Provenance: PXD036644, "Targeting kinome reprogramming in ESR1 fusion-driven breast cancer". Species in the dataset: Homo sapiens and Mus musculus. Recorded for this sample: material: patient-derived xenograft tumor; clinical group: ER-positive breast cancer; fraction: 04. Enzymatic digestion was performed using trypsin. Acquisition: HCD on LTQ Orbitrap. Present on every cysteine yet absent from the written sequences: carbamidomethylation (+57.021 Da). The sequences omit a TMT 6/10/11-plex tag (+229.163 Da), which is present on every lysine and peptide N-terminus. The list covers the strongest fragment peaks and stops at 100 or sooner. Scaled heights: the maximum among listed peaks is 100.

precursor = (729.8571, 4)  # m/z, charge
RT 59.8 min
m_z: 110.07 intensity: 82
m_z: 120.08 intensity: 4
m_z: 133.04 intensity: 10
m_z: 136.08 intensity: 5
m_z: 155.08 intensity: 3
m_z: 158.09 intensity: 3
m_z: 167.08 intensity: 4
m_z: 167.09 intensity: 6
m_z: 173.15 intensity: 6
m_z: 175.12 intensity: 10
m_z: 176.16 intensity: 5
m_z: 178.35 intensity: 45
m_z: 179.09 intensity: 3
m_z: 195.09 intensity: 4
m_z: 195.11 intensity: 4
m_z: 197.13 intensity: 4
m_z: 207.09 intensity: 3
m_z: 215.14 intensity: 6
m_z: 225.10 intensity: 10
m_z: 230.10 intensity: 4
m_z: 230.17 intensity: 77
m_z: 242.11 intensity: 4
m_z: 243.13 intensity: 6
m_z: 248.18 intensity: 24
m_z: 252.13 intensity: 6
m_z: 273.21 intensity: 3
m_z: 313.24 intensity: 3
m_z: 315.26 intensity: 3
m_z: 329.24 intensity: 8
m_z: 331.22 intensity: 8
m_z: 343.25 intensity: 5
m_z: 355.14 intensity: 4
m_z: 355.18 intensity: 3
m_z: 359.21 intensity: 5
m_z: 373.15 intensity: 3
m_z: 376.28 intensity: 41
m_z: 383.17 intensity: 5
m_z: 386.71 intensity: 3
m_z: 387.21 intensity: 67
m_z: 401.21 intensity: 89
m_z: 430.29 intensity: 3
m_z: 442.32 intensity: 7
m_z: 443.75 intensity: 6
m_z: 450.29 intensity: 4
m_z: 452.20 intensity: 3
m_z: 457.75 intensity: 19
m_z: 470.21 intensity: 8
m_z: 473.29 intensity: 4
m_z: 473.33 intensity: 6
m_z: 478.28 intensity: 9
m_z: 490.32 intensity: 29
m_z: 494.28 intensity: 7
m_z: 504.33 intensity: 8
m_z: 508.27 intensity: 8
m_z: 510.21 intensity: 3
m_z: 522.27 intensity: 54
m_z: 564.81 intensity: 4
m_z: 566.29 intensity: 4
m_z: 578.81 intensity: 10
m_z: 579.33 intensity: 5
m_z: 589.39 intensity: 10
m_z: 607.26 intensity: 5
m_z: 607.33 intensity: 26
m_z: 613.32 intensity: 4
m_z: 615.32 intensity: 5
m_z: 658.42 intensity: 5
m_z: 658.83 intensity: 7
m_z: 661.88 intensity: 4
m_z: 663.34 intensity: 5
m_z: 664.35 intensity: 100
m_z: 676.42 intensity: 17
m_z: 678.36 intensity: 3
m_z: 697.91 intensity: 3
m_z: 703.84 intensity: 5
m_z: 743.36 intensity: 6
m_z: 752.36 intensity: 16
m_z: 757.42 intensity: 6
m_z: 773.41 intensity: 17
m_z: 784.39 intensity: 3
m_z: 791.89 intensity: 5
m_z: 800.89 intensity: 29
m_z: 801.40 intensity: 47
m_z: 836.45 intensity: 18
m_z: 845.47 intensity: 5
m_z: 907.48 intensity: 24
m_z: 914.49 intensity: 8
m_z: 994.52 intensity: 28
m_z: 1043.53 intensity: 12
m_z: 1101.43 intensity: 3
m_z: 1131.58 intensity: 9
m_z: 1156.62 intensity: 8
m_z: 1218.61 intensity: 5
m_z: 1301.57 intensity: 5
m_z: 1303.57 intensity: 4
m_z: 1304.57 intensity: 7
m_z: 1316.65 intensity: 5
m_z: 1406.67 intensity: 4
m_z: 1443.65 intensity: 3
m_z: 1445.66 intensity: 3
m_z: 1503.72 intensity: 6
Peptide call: TFEGHIEICPPGMSHSACSVNK
Certainty: 99%
Formula: C119[13C]8H200N32[15N]2O38S3; Backbone bonds with an ion: 21 of 21; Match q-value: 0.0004; Measured neutral mass: 2915.399 Da
Peak labels:
m/z 664.35: b4
m/z 401.21: b5^2+
m/z 110.07: immonium H
m/z 230.17: cleaved tag
m/z 522.27: b7^2+
m/z 801.40: b5
m/z 376.28: y1
m/z 800.89: y13^2+
m/z 490.32: y2
m/z 994.52: y7
m/z 607.33: b3
m/z 907.48: y6
m/z 457.75: b6^2+
m/z 836.45: y5
m/z 676.42: y4
m/z 773.41: a5
m/z 752.36: y12^2+
m/z 1043.53: b7
m/z 225.10: internal SH
m/z 589.39: y3
m/z 578.81: b8^2+
m/z 133.04: immonium C(cam)
m/z 478.28: b2
m/z 1131.58: y8
m/z 331.22: b1
m/z 914.49: b6
m/z 1156.62: b8
m/z 470.21: internal PPGMS
m/z 658.83: b9^2+
m/z 743.36: y12-H2O^2+
m/z 167.09: internal GH-CO
m/z 252.13: internal PPG
m/z 215.14: internal IE-CO
m/z 243.13: internal IE
m/z 1503.72: y12
m/z 383.17: internal PPGM
m/z 791.89: y13-H2O^2+
m/z 579.33: a3
m/z 607.26: internal PPGMSH
m/z 1218.61: y9
m/z 703.84: y11^2+
m/z 1316.65: b9
m/z 473.29: y2-NH3
m/z 355.14: internal CPP
m/z 1406.67: y11
m/z 566.29: y8^2+
m/z 120.08: immonium F
m/z 195.11: internal PP
m/z 195.09: internal GH
m/z 450.29: a2
m/z 155.08: internal PG
m/z 373.15: internal PGMS
m/z 207.09: internal SH-H2O
m/z 510.21: internal PGMSH
m/z 784.39: b12^2+